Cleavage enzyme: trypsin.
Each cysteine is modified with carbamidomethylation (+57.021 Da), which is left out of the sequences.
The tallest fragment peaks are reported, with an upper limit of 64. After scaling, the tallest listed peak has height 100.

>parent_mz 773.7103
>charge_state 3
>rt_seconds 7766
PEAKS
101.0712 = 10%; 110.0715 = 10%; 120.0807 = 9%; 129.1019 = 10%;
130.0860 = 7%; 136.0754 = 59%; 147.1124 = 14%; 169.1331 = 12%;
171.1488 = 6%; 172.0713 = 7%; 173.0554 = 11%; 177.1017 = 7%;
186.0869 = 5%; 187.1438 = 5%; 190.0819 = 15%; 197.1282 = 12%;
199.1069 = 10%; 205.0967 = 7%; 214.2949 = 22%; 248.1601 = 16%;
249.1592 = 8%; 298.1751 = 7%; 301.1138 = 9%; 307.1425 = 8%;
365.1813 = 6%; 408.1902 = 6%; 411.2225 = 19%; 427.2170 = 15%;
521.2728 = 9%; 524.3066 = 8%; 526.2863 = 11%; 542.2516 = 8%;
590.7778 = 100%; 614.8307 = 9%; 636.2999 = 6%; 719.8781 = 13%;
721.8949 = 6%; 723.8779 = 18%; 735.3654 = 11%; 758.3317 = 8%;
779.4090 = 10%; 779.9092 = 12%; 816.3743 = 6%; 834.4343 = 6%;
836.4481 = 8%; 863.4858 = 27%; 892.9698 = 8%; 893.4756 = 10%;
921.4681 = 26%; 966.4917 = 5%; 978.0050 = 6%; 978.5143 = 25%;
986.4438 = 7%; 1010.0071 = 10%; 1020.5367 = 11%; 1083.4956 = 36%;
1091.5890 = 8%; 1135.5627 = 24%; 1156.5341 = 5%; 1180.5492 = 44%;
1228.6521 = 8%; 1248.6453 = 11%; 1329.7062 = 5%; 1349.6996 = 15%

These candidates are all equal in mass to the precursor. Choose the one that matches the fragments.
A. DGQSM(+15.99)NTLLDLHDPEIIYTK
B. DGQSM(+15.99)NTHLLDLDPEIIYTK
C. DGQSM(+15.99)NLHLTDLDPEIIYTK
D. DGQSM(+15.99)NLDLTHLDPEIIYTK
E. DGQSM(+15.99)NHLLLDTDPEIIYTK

It is D, DGQSM(+15.99)NLDLTHLDPEIIYTK. Compare the matched b and y ions: 13 for A, 12 for B, 13 for C, 17 for D and 11 for E.

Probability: 99%
Assignments:
* 101.07 = imm. Q
* 110.07 = imm. H
* 129.10 = y1-H2O
* 130.09 = y1-NH3
* 136.08 = imm. Y
* 147.11 = y1
* 173.06 = b2
* 248.16 = y2
* 301.11 = b3
* 411.22 = y3
* 524.31 = y4
* 614.83 = y10++
* 721.89 = y12++
* 735.37 = y19+++
* 779.41 = y13++
* 779.91 = y13++ M+1
* 863.49 = y7
* 892.97 = y15++
* 893.48 = y15++ M+1
* 966.49 = y16++
* 978.01 = y17-CH4SO++
* 978.51 = y8
* 1010.01 = y17++
* 1091.59 = y9
* 1228.65 = y10
* 1329.71 = y11